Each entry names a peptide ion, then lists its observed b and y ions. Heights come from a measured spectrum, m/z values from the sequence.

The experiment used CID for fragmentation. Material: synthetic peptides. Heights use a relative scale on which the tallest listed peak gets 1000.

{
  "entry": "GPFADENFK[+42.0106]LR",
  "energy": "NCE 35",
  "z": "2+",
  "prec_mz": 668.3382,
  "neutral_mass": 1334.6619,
  "peakList": [[288.203,200,"y2+"],[302.150,150,"b3+"],[373.187,140,"b4+"],[424.735,20,"y6++"],[458.309,420,"y3+"],[482.248,20,"y7++"],[488.214,220,"b5+"],[581.282,30,"b10++"],[591.301,180,"y9++"],[605.377,360,"y4+"],[617.257,100,"b6+"],[639.828,370,"y10++"],[719.420,500,"y5+"],[731.299,50,"b7+"],[848.462,550,"y6+"],[878.368,60,"b8+"],[963.489,1000,"y7+"],[1034.526,690,"y8+"],[1048.473,100,"b9+"],[1161.557,160,"b10+"],[1181.595,210,"y9+"]]
}

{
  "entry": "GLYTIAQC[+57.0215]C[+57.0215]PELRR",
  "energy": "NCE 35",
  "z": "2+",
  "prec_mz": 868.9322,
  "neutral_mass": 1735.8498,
  "peakList": [[331.220,24,"y2+"],[334.176,146,"b3+"],[435.224,390,"b4+"],[444.304,634,"y3+"],[495.734,73,"y7++"],[548.308,122,"b5+"],[559.763,122,"y8++"],[573.347,122,"y4+"],[595.282,244,"y9++"],[619.345,122,"b6+"],[651.824,390,"y10++"],[670.399,317,"y5+"],[702.348,342,"y11++"],[747.404,73,"b7+"],[781.876,244,"b13++"],[783.879,439,"y12++"],[830.430,342,"y6+"],[840.421,366,"y13++"],[907.434,122,"b8+"],[990.461,171,"y7+"],[1067.465,98,"b9+"],[1118.519,122,"y8+"],[1189.557,268,"y9+"],[1293.560,195,"b11+"],[1302.641,49,"y10+"],[1406.644,49,"b12+"],[1562.745,1000,"b13+"]]
}

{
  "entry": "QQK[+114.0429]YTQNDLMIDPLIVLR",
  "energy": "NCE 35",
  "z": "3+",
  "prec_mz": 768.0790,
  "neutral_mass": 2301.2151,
  "peakList": [[257.124,10,"b2+"],[288.203,30,"y2+"],[355.750,90,"y6++"],[387.271,110,"y3+"],[413.263,20,"y7++"],[469.805,30,"y8++"],[499.262,30,"b3+"],[500.355,90,"y4+"],[503.241,20,"b7++"],[535.326,50,"y9++"],[560.755,60,"b8++"],[591.868,60,"y10++"],[613.440,50,"y5+"],[617.297,200,"b9++"],[649.381,30,"y11++"],[662.326,30,"b4+"],[682.817,420,"b10++"],[706.403,20,"y12++"],[710.492,690,"y6+"],[739.359,310,"b11++"],[796.872,230,"b12++"],[820.956,20,"y14++"],[825.519,1000,"y7+"],[845.399,20,"b13++"],[891.432,40,"b6+"],[902.487,60,"y15++"],[938.603,970,"y8+"],[958.483,60,"b15++"],[1005.475,10,"b7+"],[1023.556,70,"y16++"],[1064.559,30,"b17++"],[1069.644,500,"y9+"],[1087.586,10,"y17++"],[1120.502,20,"b8+"],[1182.728,90,"y10+"],[1233.586,20,"b9+"],[1297.755,20,"y11+"],[1364.626,10,"b10+"]]
}

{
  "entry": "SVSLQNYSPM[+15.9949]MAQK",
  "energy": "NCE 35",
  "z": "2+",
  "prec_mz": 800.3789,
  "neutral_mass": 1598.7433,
  "peakList": [[274.140,20,"b3+"],[275.171,70,"y2+"],[346.208,90,"y3+"],[387.224,40,"b4+"],[477.249,100,"y4+"],[515.282,110,"b5+"],[607.271,180,"y10++"],[624.284,30,"y5+"],[629.325,110,"b6+"],[663.813,150,"y11++"],[707.329,540,"y12++"],[721.337,1000,"y6+"],[756.863,80,"y13++"],[792.389,150,"b7+"],[808.369,920,"y7+"],[879.421,160,"b8+"],[971.432,510,"y8+"],[976.473,50,"b9+"],[1085.475,710,"y9+"],[1123.509,40,"b10+"],[1213.534,330,"y10+"],[1254.549,100,"b11+"],[1325.586,250,"b12+"],[1326.618,150,"y11+"],[1413.650,30,"y12+"],[1453.645,210,"b13+"]]
}

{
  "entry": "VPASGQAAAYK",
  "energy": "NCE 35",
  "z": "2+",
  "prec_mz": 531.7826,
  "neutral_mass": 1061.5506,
  "peakList": [[197.128,30,"b2+"],[268.166,20,"b3+"],[310.176,20,"y2+"],[355.198,10,"b4+"],[381.213,20,"y3+"],[433.722,20,"y9++"],[452.250,20,"y4+"],[482.248,1000,"y10++"],[611.315,20,"b7+"],[651.346,10,"y6+"],[708.367,60,"y7+"],[753.389,20,"b9+"],[795.400,110,"y8+"],[866.437,170,"y9+"],[916.452,20,"b10+"],[963.489,30,"y10+"]]
}